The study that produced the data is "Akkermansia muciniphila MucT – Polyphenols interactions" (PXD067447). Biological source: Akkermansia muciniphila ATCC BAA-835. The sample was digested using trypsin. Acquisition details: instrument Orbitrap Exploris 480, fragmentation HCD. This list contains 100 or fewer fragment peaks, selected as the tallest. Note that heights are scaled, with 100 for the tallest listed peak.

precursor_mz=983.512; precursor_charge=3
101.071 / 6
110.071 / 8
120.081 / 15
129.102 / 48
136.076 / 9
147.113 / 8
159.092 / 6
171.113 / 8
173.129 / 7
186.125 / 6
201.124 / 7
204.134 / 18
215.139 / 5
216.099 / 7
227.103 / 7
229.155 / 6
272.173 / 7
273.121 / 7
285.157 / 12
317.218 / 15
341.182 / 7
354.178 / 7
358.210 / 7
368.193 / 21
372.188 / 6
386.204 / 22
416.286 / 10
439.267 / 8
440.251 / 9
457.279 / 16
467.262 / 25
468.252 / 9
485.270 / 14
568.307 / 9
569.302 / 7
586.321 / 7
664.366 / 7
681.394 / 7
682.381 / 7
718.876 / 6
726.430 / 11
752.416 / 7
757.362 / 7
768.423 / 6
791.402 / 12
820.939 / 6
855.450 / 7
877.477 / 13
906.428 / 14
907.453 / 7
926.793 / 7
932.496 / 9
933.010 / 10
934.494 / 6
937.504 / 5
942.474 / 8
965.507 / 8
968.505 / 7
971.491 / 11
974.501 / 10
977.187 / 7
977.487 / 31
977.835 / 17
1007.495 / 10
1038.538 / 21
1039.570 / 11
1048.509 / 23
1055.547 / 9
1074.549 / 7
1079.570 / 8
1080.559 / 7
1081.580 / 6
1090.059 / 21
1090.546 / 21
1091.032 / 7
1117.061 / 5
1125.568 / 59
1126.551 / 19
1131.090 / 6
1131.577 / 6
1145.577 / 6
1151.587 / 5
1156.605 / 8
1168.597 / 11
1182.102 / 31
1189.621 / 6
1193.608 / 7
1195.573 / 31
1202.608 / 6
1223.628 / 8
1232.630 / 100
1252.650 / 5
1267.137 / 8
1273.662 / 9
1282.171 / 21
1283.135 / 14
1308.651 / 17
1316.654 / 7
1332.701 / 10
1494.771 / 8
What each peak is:
imm. F: 120.081
y1-H2O: 129.102
y1: 147.113
b2: 171.113
internal-TV-CO: 173.129
y2-H2O: 186.125
internal-TV: 201.124
y2: 204.134
internal-TI: 215.139
internal-NT: 216.099
internal-GNT: 273.121
b3: 285.157
y3: 317.218
internal-PDK: 341.182
a4: 358.210
b4-H2O: 368.193
internal-GNTV: 372.188
b4: 386.204
y4: 416.286
a5: 457.279
b5-H2O: 467.262
b5-NH3: 468.252
b5: 485.270
b6-H2O: 568.307
b6-NH3: 569.302
b6: 586.321
b7-H2O: 681.394
b7-NH3: 682.381
y13(2+): 718.876
y7: 791.402
b16(2+): 820.939
b9-H2O: 855.450
b17(2+): 877.477
y8: 906.428
y17(2+): 932.496
precursor-NH3(3+): 977.835
y19(2+): 1038.538
y10: 1048.509
b21(2+): 1079.570
y20(2+): 1090.059
y21-NH3(2+): 1117.061
y21(2+): 1125.568
y22(2+): 1182.102
y11: 1195.573
y23-H2O(2+): 1223.628
y23(2+): 1232.630
b24(2+): 1267.137
y24-NH3(2+): 1273.662
y24(2+): 1282.171
y12: 1308.651
b25(2+): 1316.654
y25(2+): 1332.701
b15-H2O: 1494.771
Candidate sequences:
- LGNTVTIACPDKELGKLFAADMEDVLGK (0.99)
PTMs: none; Formula: C129H214N32O42S2; Monoisotopic mass: 2947.5035 Da; Share of listed intensity explained: 67%; Bond coverage: 19 of 27